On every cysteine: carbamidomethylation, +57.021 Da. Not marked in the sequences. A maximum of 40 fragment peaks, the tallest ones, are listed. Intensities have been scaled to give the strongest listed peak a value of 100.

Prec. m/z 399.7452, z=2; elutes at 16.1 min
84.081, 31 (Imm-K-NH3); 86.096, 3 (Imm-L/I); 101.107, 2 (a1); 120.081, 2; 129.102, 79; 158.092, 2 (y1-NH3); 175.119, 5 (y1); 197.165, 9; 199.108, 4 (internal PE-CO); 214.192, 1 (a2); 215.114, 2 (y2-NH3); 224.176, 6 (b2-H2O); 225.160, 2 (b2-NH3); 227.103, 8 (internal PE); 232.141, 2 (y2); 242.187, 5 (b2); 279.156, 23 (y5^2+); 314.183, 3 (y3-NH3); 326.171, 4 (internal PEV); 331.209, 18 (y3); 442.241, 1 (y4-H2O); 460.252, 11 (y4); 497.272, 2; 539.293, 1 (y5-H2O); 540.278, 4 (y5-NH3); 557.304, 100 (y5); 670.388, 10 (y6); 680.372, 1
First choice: KLPEVGR (very strong, 99%)
Mods: none
Chemical formula: C35H63N11O10
Theoretical neutral mass: 797.4759 Da
Mass error: -0.1 ppm
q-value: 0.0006
Observed mass: 797.476 Da
Order taken from the database: none

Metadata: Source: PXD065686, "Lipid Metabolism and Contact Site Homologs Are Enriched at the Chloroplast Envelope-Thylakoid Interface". The sample was taken from Lathyrus oleraceus. Sample details: material: chloroplast membrane fraction; extract: sucrose gradient membrane fraction, in-gel tryptic digest. Proteins were cut into peptides with trypsin. The peptides were measured on Orbitrap Eclipse.